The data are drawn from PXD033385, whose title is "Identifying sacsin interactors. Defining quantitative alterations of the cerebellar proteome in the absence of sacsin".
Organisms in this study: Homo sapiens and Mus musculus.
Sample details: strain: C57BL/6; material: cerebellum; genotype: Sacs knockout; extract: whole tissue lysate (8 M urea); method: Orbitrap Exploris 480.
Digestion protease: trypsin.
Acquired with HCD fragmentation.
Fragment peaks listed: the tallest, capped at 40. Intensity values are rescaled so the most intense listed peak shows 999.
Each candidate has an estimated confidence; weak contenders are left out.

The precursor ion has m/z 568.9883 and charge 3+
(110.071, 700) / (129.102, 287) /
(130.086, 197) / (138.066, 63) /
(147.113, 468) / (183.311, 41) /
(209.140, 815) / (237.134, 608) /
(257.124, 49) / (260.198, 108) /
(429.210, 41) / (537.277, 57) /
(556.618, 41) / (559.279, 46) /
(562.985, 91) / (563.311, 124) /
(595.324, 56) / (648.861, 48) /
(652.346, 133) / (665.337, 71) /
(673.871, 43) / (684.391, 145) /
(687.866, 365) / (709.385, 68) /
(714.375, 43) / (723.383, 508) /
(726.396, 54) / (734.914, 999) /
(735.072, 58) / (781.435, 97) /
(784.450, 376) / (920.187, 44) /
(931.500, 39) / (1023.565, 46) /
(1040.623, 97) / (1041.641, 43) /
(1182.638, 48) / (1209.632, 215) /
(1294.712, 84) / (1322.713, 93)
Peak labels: 147.113 (y1 +K), 260.198 (y2 +I), 1040.623 (y11), 684.391 (y14++ +AQQ), 734.914 (y15++ +T), 784.450 (y16++ +V), 237.134 (b2 +HV), 537.277 (b5 +TAQ), 665.337 (b6 +Q), 595.324 (b11++), 652.346 (b13++ +GG), 687.866 (b14++ +A), 723.383 (b15++ +A), 129.102 (y1-H2O), 130.086 (y1-NH3), 726.396 (y15-NH3++), 714.375 (b15-H2O++), 209.140 (a2), 562.985 (prec-H2O+++), 563.311 (prec-NH3+++), 257.124 (internal QQ), 429.210 (internal TAQQ), 110.071 (imm. H)
Proposed sequence: HVTAQQPSRLAGGAAIK (confidence 99%)
Modifications: none | Precursor mass error: -0.0 ppm | Matched intensity: 85% | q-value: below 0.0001 | Stretches of unproven order: A4-Q5, P7-A11